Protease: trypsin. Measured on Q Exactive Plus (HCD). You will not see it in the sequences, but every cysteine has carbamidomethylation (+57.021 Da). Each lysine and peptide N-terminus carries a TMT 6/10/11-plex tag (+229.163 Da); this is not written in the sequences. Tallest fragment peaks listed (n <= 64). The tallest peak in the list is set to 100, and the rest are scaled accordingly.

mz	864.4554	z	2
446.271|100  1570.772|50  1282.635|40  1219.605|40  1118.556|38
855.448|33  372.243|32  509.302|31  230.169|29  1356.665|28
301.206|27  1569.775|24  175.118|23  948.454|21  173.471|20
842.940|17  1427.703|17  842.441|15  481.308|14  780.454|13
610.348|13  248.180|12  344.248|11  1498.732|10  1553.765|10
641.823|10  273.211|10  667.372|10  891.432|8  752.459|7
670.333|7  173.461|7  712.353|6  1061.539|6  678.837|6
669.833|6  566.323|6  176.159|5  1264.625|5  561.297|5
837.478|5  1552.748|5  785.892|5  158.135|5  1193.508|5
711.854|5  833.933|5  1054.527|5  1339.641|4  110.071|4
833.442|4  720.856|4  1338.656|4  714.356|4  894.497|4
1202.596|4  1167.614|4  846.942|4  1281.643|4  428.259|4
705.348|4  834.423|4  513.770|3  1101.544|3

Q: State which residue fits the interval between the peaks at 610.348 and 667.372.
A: The gap is 57.024, which matches glycine (G), residue mass 57.021.

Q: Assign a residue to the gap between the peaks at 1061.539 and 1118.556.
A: The interval measures 57.017 and matches glycine (G), residue mass 57.021.

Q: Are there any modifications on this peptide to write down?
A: No reportable modification.

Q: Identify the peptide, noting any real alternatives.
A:
- AAHTGLGGCIDGTLR - firm

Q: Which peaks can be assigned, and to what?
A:
- 446.271: y4
- 1282.635: b11
- 1219.605: y12
- 1118.556: y11
- 855.448: precursor-H2O²⁺
- 372.243: b2
- 509.302: b3
- 230.169: cleaved tag
- 1356.665: y13
- 301.206: b1
- 175.118: y1
- 948.454: y9
- 1427.703: y14
- 481.308: a3
- 780.454: b6
- 610.348: b4
- 344.248: a2
- 641.823: b11²⁺
- 273.211: a1
- 667.372: b5
- 891.432: y8
- 752.459: a6
- 670.333: b12²⁺
- 712.353: b13-H2O²⁺ M+1
- 1061.539: y10
- 678.837: y13²⁺
- 669.833: y13-H2O²⁺
- 1264.625: b11-H2O
- 561.297: y5
- 837.478: b7
- 711.854: b13-H2O²⁺
- 1054.527: b9
- 110.071: immonium H
- 720.856: b13²⁺
- 1338.656: y13-H2O
- 714.356: y14²⁺
- 894.497: b8
- 1167.614: b10
- 428.259: y4-H2O
- 705.348: y14-H2O²⁺